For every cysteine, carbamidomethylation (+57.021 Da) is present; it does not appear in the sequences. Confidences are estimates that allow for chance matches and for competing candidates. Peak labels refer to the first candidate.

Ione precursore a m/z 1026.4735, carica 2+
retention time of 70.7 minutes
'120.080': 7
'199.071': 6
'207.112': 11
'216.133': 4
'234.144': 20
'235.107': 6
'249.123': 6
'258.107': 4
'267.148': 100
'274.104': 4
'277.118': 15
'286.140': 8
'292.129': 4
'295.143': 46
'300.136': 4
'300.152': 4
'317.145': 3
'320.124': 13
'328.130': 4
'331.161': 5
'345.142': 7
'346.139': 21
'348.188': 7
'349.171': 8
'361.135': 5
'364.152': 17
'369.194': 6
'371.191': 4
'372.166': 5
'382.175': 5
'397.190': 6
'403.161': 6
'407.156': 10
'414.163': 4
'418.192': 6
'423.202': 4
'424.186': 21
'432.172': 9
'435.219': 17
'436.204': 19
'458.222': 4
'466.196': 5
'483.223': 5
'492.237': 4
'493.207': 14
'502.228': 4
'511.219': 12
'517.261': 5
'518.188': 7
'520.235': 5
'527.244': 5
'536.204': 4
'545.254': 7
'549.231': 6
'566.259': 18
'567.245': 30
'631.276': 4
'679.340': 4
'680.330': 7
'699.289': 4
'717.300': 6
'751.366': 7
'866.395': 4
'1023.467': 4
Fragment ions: 120.080 = Imm-F, 207.112 = internal SF-28, 216.133 = y2-18, 234.144 = y2, 235.107 = internal SF, 258.107 = internal ADA, 267.148 = a2, 274.104 = internal SAD, 286.140 = internal GDL, 292.129 = internal SFG, 295.143 = b2, 320.124 = internal FGD, 331.161 = y3-17, 345.142 = internal SADA, 348.188 = y3, 361.135 = internal SSAD, 371.191 = internal ADAI, 407.156 = internal SFGD, 418.192 = y4-17, 423.202 = b3, 435.219 = y4, 493.207 = b4-17, 549.231 = y5-17, 566.259 = y5, 679.340 = y6, 1023.467 = y10
ID: FFQSFGDLSSADAIMSNSK (high)
Modified residues: none
Elemental formula: C90H134N22O31S
Matched intensity: 53%
Bonds covered: 8 of 18
Protein's organism: Felis catus
Precursor neutral mass: 2050.932 Da
Stretches of unproven order: S4-S9, S10-A13, S18-K19

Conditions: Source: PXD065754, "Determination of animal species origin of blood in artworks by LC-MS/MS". Sample conditions: extract: tryptic peptide digest. The digestion used trypsin. Measured on timsTOF HT.